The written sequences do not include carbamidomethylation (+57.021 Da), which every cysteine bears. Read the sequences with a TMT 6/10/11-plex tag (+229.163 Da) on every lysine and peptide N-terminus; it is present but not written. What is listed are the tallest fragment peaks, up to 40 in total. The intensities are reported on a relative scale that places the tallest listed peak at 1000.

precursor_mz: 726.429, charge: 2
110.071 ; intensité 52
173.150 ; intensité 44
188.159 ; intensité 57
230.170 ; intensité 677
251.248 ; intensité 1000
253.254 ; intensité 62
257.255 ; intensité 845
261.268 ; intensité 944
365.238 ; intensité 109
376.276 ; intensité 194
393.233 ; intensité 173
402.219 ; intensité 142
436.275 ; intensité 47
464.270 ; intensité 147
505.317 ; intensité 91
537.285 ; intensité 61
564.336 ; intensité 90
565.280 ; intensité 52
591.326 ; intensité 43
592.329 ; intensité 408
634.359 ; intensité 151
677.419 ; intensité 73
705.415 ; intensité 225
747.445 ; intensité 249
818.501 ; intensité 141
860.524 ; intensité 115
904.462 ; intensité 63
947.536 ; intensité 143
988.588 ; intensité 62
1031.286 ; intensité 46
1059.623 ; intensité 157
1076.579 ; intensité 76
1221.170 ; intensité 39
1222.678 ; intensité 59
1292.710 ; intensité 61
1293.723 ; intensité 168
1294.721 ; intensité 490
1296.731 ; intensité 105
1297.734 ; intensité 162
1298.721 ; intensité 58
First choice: YAQIIEEK
Estimated probability: 99%
PTMs: only the fixed ones
Calculated monoisotopic mass: 1450.8437 Da
Share of listed intensity explained: 42%
Bond coverage: 7 of 7
From protein: Myosin heavy chain (MGAL_10B062845, A0A8B6EPW8)
Residues: 407-414
Residues whose order the peaks leave open: none
Peak labels:
230.17	whole tag
365.24	a1
376.28	y1
393.23	b1
436.28	a2
464.27	b2
505.32	y2
564.34	a3
592.33	b3
634.36	y3
677.42	a4
705.42	b4
747.45	y4
818.50	b5
860.52	y5
947.54	b6
988.59	y6
1059.62	y7
1076.58	b7

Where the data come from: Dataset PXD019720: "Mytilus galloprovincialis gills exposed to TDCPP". Taxon: Mytilus galloprovincialis. Recorded for this sample: run type: fraction series; material: gills; mixed conditions: control, solvent control (acetone) and TDCPP 10 µg/L at 7 and 28 days; extract: high pH reversed-phase peptide fraction; fraction: fraction 4. Protease: trypsin. Note that the instrument was LTQ Orbitrap Elite.